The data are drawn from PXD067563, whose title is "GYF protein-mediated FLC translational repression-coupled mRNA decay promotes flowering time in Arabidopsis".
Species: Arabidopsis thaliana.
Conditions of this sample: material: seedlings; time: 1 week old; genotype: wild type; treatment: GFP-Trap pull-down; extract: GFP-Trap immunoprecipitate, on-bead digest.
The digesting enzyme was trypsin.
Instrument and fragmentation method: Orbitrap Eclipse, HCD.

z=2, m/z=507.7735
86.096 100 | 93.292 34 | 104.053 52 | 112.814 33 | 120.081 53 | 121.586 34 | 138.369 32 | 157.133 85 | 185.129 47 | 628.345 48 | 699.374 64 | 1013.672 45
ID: ALMAGLSSHK
Assignment confidence: fairly high, 90%
PTMs: none
Explained intensity: 63%
Bonds covered: 3 of 9
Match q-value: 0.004
Fragment matches:
86.096 100 "Imm-L/I" | 93.292 34 "unknown" | 104.053 52 "Imm-M" | 112.814 33 "unknown" | 120.081 53 "unknown" | 121.586 34 "unknown" | 138.369 32 "unknown" | 157.133 85 "a2" | 185.129 47 "b2" | 628.345 48 "y6" | 699.374 64 "y7" | 1013.672 45 "unknown"